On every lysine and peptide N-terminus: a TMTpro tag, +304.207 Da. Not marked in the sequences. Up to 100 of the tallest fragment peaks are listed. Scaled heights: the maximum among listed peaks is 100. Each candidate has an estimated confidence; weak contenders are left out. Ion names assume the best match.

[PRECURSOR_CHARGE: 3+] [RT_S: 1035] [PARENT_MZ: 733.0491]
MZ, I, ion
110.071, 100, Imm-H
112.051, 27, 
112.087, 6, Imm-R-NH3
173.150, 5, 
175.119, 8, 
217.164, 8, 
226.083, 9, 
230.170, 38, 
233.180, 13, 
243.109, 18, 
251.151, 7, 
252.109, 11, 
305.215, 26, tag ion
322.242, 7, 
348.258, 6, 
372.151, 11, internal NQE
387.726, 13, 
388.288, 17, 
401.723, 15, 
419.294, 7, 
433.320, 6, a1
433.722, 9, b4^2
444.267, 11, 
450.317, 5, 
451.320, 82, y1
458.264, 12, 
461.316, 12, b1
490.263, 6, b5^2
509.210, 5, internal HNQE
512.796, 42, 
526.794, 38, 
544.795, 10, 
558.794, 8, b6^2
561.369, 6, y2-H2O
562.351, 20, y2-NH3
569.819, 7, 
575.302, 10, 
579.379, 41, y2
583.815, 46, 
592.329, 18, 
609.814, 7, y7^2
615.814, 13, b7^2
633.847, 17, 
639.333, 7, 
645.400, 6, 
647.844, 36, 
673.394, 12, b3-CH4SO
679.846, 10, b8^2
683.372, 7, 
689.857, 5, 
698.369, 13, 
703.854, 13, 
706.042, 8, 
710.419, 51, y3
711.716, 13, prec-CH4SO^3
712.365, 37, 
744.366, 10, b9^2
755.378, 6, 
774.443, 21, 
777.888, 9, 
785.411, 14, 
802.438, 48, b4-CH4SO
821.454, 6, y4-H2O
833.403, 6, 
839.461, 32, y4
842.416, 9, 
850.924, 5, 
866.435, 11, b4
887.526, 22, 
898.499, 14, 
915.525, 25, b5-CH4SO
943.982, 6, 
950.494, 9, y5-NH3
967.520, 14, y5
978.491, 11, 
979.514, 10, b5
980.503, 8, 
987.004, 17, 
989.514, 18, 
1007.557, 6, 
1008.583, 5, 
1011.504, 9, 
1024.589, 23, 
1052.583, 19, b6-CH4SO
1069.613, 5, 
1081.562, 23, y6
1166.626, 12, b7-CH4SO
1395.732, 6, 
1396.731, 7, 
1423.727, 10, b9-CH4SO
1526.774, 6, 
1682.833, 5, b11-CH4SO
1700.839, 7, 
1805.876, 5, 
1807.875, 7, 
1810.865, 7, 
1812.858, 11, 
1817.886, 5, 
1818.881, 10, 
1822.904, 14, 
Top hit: RM[+15.9949]EELHNQEMQK (confidence 99%)
Modified residues: oxidation on M2
Chemical formula: C79[13C]14H155N23[15N]4O29S2
Share of listed intensity explained: 44%
Cleavages seen: 9 of 11
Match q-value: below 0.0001
Taxon: Homo sapiens
Observed mass: 2196.125 Da
Order not fixed by the main ion series: M2-E4

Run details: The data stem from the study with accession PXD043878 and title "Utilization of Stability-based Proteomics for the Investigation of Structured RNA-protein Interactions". The sample was prepared from Homo sapiens. The sample: strain: LNCaP; material: nuclear lysate. The digest was prepared with trypsin. MS instrument: Orbitrap Exploris 480 | fragmentation: HCD.